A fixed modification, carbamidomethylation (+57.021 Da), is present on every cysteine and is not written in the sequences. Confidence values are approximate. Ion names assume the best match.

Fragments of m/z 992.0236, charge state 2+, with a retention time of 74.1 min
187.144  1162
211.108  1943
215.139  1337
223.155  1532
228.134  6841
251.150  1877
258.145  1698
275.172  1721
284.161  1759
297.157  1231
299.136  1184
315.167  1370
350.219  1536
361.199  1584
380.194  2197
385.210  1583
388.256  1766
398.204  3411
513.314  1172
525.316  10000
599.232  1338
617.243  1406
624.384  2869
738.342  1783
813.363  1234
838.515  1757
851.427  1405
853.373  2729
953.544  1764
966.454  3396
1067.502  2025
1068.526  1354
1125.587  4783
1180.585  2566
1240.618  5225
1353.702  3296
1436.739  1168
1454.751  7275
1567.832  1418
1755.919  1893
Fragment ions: 275.172 -> y2; 388.256 -> y3; 525.316 -> y4; 624.384 -> y5; 838.515 -> y7; 953.544 -> y8; 1125.587 -> y10; 1240.618 -> y11; 1353.702 -> y12; 1454.751 -> y13; 1567.832 -> y14; 1755.919 -> y16; 228.134 -> b2; 315.167 -> b3; 258.145 -> y2-NH3; 1436.739 -> y13-H2O; 211.108 -> b2-NH3; 297.157 -> b3-H2O; 398.204 -> b4-H2O; 187.144 -> internal TI-CO; 215.139 -> internal TI; 223.155 -> internal HI-CO; 251.150 -> internal HI; 350.219 -> internal LVH
First choice: VQSTITLDGDDTLVHIQK - 99%
Modifications: none
Calculated mass: 1982.0320 Da
Precursor error: +0.3 ppm
Explained intensity: 71%
Bonds covered: 13 of 17
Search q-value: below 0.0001

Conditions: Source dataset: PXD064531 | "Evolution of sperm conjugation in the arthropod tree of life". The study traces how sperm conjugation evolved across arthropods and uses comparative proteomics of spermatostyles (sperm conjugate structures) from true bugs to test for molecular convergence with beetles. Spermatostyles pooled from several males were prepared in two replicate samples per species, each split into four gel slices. Conditions of this sample: organism: Cuerna striata; material: spermatostyles (pooled from several males); extract: SDS-PAGE gel slice, in-gel tryptic digest; fraction: gel slice 4. The proteins had been digested by trypsin. Instrument: Orbitrap Fusion Lumos.